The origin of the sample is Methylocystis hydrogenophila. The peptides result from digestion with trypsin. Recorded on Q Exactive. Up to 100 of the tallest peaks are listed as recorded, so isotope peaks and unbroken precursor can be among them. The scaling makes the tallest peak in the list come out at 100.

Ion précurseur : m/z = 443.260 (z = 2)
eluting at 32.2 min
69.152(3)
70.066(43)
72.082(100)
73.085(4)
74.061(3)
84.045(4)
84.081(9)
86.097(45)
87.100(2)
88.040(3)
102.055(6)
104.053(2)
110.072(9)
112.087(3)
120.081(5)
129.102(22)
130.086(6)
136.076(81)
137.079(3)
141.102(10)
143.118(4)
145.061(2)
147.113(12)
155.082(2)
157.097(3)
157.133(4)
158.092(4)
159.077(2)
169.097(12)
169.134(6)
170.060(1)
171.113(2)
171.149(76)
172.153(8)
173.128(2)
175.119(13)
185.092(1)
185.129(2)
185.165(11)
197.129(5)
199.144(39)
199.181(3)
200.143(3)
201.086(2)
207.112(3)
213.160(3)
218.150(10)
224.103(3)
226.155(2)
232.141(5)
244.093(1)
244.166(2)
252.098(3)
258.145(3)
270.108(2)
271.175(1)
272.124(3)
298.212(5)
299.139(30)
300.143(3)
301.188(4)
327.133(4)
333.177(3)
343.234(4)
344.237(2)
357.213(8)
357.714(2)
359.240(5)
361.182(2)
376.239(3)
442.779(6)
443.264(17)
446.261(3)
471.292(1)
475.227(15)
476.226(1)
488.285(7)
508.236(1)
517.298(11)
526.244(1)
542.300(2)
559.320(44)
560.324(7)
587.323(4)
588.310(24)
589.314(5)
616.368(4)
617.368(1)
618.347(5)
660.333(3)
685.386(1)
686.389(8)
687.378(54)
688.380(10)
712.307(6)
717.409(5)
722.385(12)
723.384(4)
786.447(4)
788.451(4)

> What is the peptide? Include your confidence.
VVVLNEGR
Conf.: 99%

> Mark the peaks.
immonium V 72.082 | a2 171.149 | y6 687.378 | immonium L/I 86.097 | b2 199.144 | y5 588.310 | precursor^2 443.264 | y4 475.227 | y1 175.119 | int VL-CO 185.165 | y6 isotope 688.380 | a2 isotope 172.153 | immonium E 102.055 | y5 isotope 589.314 | y2 232.141 | b3 298.212 | immonium E-H2O 84.045 | y7 786.447 | immonium V isotope 73.085 | y1-NH3 158.092 | int VL 213.160 | immonium R-NH3 112.087 | y3 361.182 | immonium L/I isotope 87.100 | y4 isotope 476.226 | int NE 244.093